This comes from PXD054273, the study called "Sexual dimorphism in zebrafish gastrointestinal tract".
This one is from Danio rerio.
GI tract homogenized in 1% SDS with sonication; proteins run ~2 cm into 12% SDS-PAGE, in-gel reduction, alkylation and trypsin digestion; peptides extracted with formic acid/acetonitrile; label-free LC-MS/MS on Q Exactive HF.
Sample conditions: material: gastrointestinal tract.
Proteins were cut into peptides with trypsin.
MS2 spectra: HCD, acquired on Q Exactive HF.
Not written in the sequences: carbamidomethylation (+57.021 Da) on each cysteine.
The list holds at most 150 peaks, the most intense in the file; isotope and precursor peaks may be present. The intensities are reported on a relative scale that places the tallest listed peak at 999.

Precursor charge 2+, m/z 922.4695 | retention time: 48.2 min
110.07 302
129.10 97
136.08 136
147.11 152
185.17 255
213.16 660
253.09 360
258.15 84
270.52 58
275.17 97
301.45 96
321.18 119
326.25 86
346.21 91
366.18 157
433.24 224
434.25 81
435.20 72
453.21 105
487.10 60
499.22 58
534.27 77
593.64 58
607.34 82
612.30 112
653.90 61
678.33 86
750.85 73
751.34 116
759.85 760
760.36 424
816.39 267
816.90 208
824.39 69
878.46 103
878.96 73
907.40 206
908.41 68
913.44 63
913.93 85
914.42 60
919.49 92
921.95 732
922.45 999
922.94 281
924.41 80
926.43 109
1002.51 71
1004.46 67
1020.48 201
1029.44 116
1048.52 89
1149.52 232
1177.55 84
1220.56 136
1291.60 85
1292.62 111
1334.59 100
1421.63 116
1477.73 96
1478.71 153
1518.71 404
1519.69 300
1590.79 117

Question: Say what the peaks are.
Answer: 129.10 (y1-H2O), 147.11 (y1), 185.17 (a2), 213.16 (b2), 321.18 (y3), 326.25 (b3), 499.22 (int(PSNAE)), 607.34 (b6-NH3), 612.30 (int(PSNAEI)), 678.33 (y6), 750.85 (y14-H2O 2+), 751.34 (y14-NH3 2+), 759.85 (y14 2+), 760.36 (y14 2+ 13C), 816.39 (y15 2+), 816.90 (y15 2+ 13C), 907.40 (y8), 908.41 (y8 13C), 1020.48 (y9), 1149.52 (y10), 1220.56 (y11), 1334.59 (y12), 1421.63 (y13), 1518.71 (y14)

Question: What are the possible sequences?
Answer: IVLPSNAEINDEEVSSK, confident
Looks chimeric with: HDLSVNEEGSQTISAQK/2 at m/z 921.95, with 253.09 (b2), 275.17 (y2), 346.21 (y3), 366.18 (b3), 433.24 (y4), 453.21 (b4), 919.49 (y9), 924.41 (b8), 1048.52 (y10)